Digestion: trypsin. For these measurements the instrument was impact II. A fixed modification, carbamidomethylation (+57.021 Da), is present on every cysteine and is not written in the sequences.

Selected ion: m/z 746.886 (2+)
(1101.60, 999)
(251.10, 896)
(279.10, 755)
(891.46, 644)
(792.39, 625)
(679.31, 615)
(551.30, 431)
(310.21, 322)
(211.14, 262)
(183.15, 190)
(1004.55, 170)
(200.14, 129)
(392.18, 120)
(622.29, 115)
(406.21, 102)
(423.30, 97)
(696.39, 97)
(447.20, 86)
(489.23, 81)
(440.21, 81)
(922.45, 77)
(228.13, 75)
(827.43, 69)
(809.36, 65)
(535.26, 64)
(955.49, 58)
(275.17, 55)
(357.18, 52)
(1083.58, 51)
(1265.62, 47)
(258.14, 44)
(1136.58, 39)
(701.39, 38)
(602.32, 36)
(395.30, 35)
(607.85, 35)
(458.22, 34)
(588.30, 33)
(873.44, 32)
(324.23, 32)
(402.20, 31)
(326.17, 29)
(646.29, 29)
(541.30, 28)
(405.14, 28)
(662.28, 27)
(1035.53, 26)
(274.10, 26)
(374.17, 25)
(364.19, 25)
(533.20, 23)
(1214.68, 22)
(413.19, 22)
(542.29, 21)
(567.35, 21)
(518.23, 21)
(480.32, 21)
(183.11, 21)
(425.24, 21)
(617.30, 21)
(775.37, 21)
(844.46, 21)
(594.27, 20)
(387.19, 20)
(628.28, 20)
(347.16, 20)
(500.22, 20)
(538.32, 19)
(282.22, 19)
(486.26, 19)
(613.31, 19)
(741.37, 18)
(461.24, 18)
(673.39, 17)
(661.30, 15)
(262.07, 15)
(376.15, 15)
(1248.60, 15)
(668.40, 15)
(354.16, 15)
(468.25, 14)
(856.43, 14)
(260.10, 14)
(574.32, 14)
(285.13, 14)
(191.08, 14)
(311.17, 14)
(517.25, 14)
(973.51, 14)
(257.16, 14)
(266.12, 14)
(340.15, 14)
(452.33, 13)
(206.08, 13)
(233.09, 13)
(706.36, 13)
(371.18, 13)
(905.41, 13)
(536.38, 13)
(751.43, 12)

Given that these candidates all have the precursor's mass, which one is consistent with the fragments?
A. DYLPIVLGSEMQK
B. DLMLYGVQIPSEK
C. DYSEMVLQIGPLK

DYLPIVLGSEMQK, listed as A.

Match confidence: 0.99
Assignments: y10+ at 1101.60, a2+ at 251.10, b2+ at 279.10, y8+ at 891.46, y7+ at 792.39, y6+ at 679.31, y10++ at 551.30, internal PIV at 310.21, y9+ at 1004.55, b3+ at 392.18, y5+ at 622.29, y3+ at 406.21, internal LPIV at 423.30, b4+ at 489.23, y4+ at 535.26, y2+ at 275.17, y10-H2O+ at 1083.58, y2-NH3+ at 258.14, b6+ at 701.39, b5+ at 602.32, y11++ at 607.85, y8-H2O+ at 873.44, internal LPI at 324.23, internal GSEM at 405.14, y6-NH3+ at 662.28, internal GSE at 274.10, b3-H2O+ at 374.17, a3+ at 364.19, y11+ at 1214.68, y10-H2O++ at 542.29, internal PIVLGS at 567.35, y4-NH3+ at 518.23, internal PIVLG at 480.32, y7-NH3+ at 775.37, internal LGSE at 387.19, a4+ at 461.24, a6+ at 673.39, y6-H2O+ at 661.30, internal MQ at 260.10, a5+ at 574.32, y4-H2O+ at 517.25, y2-H2O+ at 257.16